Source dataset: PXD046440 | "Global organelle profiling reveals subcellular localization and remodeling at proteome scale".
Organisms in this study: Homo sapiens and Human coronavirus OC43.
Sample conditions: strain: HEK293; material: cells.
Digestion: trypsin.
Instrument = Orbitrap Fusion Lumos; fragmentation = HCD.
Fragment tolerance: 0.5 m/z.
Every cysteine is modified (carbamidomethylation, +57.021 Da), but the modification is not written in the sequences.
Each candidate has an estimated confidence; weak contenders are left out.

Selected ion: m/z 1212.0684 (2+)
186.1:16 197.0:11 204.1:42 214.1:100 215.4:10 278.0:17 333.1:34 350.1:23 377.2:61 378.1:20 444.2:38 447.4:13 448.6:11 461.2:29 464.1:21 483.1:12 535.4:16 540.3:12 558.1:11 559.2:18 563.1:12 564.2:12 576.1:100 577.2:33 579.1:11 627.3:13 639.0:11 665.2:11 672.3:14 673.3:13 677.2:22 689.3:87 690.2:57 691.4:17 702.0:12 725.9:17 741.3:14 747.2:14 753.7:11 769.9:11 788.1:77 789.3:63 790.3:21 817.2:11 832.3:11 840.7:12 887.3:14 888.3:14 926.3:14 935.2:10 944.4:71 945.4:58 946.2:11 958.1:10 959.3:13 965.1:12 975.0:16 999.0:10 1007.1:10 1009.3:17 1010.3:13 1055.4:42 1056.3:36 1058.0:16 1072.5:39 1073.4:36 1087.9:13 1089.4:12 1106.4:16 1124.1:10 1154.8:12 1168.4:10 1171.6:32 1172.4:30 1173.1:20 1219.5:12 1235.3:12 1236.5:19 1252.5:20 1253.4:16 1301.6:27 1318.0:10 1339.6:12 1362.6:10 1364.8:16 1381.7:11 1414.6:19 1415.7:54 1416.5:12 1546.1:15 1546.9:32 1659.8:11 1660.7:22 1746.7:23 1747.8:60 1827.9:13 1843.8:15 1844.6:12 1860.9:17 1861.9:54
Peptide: VNYWNSNMNEVQGVVIDQEGK
Certainty: confident
Elemental formula: C104H159N29O36S; Theoretical neutral mass: 2422.1223 Da; Mass error: -0.0 ppm; Backbone bonds with an ion: 16 of 20; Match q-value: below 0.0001; Protein: Oxysterol-binding protein-related protein 6 (OSBPL6, Q9BZF3); Protein positions: 768-788; Observed mass: 2422.122 Da
Fragment annotation:
y5 576.1
b2 214.1
y6 689.3
y7 788.1
y9 944.4
b3 377.2
y2 204.1
y10 1072.5
y3 333.1
y5 M+1 577.2
y11 1171.6
y4 461.2
y16 1746.7
b5 677.2
b3 M+1 378.1
b10 1252.5
y13 1414.6
y5-NH3 559.2
y17 1860.9
b8 1009.3
a2 or y2-H2O 186.1
b10 M+1 1253.4
b9-NH3 1106.4
y17-NH3 1843.8
b6-NH3 747.2
y8 887.3
y6-NH3 672.3
b8 M+1 1010.3
b10-NH3 1235.3
b4 563.1
y15 1659.8
b2-NH3 197.0
y5-H2O 558.1